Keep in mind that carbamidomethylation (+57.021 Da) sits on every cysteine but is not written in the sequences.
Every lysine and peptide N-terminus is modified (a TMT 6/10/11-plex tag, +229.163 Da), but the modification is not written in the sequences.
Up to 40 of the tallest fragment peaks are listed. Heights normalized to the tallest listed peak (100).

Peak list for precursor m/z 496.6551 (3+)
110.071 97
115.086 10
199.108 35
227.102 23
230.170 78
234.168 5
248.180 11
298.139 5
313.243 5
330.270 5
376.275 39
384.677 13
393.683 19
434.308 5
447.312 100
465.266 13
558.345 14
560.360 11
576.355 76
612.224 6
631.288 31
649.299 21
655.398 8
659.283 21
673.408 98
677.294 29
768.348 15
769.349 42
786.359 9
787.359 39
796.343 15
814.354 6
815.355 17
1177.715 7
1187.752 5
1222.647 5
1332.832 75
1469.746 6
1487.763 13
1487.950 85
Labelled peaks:
230.170,tag ion
376.275,y1
560.360,y3
1187.752,y7
1487.950,precursor
Peptide: AAQKAPSK (confidence 0.70); or EKVPEAK (confidence 0.15); or none of these (confidence 0.15)
Neutral mass: 1486.943 Da

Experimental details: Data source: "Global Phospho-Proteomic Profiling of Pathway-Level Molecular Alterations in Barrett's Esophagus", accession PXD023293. The sample under study is from Homo sapiens. Experimental condition: material: esophageal biopsy; multiplexed: Barrett's esophagus, paired adjacent normal and non-Barrett's control biopsies. Protein digestion was performed with trypsin. Recorded on Q Exactive HF-X. Note that fragments of known charge are reported as if singly charged.